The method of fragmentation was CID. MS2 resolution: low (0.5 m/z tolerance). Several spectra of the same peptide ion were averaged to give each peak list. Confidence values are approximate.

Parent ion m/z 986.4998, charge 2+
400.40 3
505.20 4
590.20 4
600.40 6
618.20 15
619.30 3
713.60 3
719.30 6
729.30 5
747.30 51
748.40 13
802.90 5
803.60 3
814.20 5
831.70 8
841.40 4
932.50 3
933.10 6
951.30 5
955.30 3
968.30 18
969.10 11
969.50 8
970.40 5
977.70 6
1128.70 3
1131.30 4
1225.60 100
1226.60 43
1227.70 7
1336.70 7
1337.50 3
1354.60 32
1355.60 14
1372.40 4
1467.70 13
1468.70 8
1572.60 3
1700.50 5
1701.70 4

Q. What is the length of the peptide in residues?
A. 18 residues.

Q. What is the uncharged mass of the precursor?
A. Result 1970.985 Da; calc: (m/z − 1.00728) × 2.

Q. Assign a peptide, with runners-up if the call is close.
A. YFGHLEPSAEQLSLGAPR
Confidence in the match: 99%

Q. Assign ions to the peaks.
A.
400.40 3 unknown
505.20 4 b(4)
590.20 4 a(5)
600.40 6 unknown
618.20 15 b(5)
619.30 3 b(5) isotope
713.60 3 unknown
719.30 6 a(6)
729.30 5 b(6)-H2O
747.30 51 b(6)
748.40 13 b(6) isotope
802.90 5 y(15)++
803.60 3 unknown
814.20 5 unknown
831.70 8 unknown
841.40 4 y(8)
932.50 3 unknown
933.10 6 unknown
951.30 5 unknown
955.30 3 unknown
968.30 18 unknown
969.10 11 unknown
969.50 8 unknown
970.40 5 unknown
977.70 6 unknown
1128.70 3 unknown
1131.30 4 b(10)
1225.60 100 y(12)
1226.60 43 y(12) isotope
1227.70 7 unknown
1336.70 7 y(13)-H2O
1337.50 3 unknown
1354.60 32 y(13)
1355.60 14 y(13) isotope
1372.40 4 unknown
1467.70 13 y(14)
1468.70 8 y(14) isotope
1572.60 3 b(14)
1700.50 5 unknown
1701.70 4 unknown